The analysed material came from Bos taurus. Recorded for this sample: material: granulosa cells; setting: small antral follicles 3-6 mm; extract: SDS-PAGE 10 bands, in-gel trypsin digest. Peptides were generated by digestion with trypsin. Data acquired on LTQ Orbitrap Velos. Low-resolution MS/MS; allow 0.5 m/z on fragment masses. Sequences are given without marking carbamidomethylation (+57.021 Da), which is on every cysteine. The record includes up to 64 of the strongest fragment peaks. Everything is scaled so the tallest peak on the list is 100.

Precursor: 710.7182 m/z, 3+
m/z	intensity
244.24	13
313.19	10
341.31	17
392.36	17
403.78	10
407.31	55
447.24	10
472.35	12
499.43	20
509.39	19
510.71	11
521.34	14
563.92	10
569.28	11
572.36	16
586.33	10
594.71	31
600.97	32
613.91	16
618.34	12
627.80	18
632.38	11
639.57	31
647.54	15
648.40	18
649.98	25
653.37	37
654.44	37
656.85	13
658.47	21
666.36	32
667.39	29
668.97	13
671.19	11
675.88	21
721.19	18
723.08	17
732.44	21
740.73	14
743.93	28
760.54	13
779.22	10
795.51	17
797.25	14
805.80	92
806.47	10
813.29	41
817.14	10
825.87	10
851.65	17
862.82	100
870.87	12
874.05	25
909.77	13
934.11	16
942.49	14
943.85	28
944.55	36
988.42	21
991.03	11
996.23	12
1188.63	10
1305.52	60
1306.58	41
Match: VRFGLIPEEFFQFLYPK
Estimated confidence: 80%
Other possibilities: VRFGLLPEEFFQFLYPK 20%
Mass alone cannot separate the I and L versions.
Neutral mass: 2129.133 Da
Annotated peaks (top candidate): y2 (244.24); y3 (407.31); y6 (795.51); y7 (942.49); y11++ (723.08); b7++ (392.36); b9++ (521.34); b10 (1188.63); b10++ (594.71); b12++ (732.44); b13++ (805.80); b14++ (862.82); b15++ (943.85); y9-H2O++ (600.97); a6 (658.47)